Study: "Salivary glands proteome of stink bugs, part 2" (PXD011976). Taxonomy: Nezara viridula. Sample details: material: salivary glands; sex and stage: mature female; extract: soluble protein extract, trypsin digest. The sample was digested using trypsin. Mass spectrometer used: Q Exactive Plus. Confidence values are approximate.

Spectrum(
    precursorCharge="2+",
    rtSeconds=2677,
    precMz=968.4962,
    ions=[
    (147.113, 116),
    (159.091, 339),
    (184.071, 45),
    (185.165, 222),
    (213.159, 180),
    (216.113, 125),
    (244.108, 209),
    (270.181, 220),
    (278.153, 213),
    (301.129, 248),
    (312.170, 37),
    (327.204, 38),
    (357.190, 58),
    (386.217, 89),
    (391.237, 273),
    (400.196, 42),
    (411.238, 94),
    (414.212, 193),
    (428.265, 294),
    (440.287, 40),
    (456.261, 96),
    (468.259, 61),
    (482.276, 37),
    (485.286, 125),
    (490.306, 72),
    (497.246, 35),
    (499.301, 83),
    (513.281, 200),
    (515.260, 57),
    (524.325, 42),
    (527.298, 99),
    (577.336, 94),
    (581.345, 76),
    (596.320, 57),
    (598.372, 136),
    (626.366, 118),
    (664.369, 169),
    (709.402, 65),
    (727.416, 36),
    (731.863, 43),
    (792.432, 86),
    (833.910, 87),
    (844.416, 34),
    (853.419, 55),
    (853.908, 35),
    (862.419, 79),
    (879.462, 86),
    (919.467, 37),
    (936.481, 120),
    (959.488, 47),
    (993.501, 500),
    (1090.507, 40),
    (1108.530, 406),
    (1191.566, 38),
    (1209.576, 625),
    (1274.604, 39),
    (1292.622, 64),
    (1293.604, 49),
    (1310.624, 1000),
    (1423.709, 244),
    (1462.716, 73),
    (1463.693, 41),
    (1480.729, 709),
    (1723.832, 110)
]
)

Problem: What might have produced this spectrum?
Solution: VLGWGLTTDGGSQSSVLMK
Assignment confidence: secure

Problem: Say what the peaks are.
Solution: y1 at 147.113, immonium W at 159.091, a2 at 185.165, b2 at 213.159, int GW-CO at 216.113, int GW at 244.108, b3 at 270.181, y2 at 278.153, int GWG at 301.129, int LGW at 357.190, y3 at 391.237, int LGWG at 414.212, a4 at 428.265, b4 at 456.261, a5 at 485.286, y4 at 490.306, b5 at 513.281, y5 at 577.336, a6 at 598.372, b6 at 626.366, y6 at 664.369, b7-H2O at 709.402, b7 at 727.416, y15-H2O^2 at 731.863, y7 at 792.432, y16^2 at 833.910, y17-H2O^2 at 853.419, y17-NH3^2 at 853.908, y17^2 at 862.419, y8 at 879.462, y9 at 936.481, p-H2O^2 at 959.488, y10 at 993.501, y11 at 1108.530, y12-H2O at 1191.566, y12 at 1209.576, y13-H2O at 1292.622, y13-NH3 at 1293.604, y13 at 1310.624, y14 at 1423.709, y15-H2O at 1462.716, y15-NH3 at 1463.693, y15 at 1480.729, y17 at 1723.832

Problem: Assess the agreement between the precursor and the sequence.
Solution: The calculated m/z is 968.4959, so the error is +0.4 ppm.

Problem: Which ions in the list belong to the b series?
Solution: b2, b3, b4, b5, b6 and b7.

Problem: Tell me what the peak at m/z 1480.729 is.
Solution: That peak, m/z 1480.729, is y15: the last 15 residues (GLTTDGGSQSSVLMK), charge 1+.

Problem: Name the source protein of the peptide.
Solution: Peptidase S1 domain-containing protein (NEZAVI_LOCUS1506, A0A9P0H1Y2), residues 184 to 202.